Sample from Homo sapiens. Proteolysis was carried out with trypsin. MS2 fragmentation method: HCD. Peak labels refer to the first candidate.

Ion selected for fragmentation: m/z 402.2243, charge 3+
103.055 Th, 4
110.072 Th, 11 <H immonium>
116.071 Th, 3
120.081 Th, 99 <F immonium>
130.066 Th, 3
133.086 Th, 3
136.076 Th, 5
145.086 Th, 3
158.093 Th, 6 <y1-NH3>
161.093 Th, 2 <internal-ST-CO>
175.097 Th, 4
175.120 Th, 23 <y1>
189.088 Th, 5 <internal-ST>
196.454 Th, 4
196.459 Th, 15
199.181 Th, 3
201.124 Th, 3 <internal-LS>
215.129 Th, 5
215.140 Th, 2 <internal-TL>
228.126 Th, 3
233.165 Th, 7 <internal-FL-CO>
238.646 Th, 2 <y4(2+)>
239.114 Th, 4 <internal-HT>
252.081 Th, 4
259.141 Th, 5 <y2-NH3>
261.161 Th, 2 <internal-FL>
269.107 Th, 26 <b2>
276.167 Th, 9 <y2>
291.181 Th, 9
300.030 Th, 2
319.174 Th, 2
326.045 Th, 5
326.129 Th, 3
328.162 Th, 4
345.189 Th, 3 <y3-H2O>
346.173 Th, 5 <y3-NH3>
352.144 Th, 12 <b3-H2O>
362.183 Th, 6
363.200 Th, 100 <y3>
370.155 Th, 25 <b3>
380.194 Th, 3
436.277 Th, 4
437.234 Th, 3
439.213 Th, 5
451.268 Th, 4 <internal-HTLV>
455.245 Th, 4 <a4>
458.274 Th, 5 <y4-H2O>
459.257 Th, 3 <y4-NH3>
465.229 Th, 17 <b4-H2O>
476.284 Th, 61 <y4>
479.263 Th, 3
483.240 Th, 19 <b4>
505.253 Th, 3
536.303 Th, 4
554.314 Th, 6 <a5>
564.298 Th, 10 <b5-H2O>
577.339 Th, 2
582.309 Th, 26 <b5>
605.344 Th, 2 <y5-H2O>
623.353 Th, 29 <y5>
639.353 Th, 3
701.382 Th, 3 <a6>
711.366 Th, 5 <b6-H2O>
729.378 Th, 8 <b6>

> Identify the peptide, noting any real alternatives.
MHTLVFLSTR
Estimated confidence: 99%

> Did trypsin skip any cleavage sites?
No site was missed.

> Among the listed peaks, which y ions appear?
y1, y2, y3, y4 and y5.

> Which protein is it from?
Leucine-rich repeat-containing protein 14 (LRRC14, Q15048), residues 1 to 10.

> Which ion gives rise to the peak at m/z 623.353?
m/z 623.353 is due to y5, that is, the last 5 residues (FLSTR), charge 1+.